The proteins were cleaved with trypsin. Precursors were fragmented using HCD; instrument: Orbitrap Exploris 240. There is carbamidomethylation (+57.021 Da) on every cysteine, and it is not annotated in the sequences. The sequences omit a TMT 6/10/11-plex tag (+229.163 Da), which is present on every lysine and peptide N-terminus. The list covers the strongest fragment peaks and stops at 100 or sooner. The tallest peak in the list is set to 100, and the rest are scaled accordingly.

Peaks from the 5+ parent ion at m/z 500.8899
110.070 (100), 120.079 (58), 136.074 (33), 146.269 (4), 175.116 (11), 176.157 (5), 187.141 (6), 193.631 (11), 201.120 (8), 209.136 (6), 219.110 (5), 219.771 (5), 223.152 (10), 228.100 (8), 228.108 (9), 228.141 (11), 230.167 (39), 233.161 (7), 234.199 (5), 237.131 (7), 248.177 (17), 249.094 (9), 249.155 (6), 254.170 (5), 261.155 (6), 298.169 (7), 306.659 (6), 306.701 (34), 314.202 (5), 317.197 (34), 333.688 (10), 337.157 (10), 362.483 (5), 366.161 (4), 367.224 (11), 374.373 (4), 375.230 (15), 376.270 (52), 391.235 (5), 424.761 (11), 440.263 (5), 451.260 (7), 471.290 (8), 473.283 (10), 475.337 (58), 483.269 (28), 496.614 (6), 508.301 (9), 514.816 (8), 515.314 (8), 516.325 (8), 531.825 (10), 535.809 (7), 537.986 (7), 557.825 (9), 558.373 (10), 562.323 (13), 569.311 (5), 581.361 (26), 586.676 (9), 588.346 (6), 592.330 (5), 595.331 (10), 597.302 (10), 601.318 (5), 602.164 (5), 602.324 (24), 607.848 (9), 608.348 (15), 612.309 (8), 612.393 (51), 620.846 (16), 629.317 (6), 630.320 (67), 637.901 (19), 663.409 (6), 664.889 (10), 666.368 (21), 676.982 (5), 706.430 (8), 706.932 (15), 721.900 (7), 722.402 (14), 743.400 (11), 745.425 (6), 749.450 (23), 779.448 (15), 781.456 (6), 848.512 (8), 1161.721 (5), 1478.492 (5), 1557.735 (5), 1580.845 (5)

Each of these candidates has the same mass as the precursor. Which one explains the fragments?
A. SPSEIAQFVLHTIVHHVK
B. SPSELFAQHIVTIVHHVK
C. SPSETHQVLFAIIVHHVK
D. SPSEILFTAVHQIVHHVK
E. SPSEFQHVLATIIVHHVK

B (SPSELFAQHIVTIVHHVK).

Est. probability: 99%
Fragment assignments:
110.070	imm H
120.079	imm F
201.120	internal-VT
209.136	internal-VH-CO
219.110	internal-FA
230.167	intact tag
233.161	internal-LF-CO
237.131	internal-VH
261.155	internal-LF
306.701	y3^2
314.202	internal-IVT
317.197	b1
337.157	internal-AQH
375.230	y4^2
376.270	y1
424.761	y5^2
451.260	internal-HIVT
471.290	y10^3
473.283	a3
475.337	y2
483.269	b3-H2O
531.825	y7^2
581.361	y8^2
586.676	y13^3
602.324	a4
612.309	b4-H2O
612.393	y3
630.320	b4
637.901	y9^2
706.430	y10^2
743.400	b5
749.450	y4
848.512	y5
1161.721	y8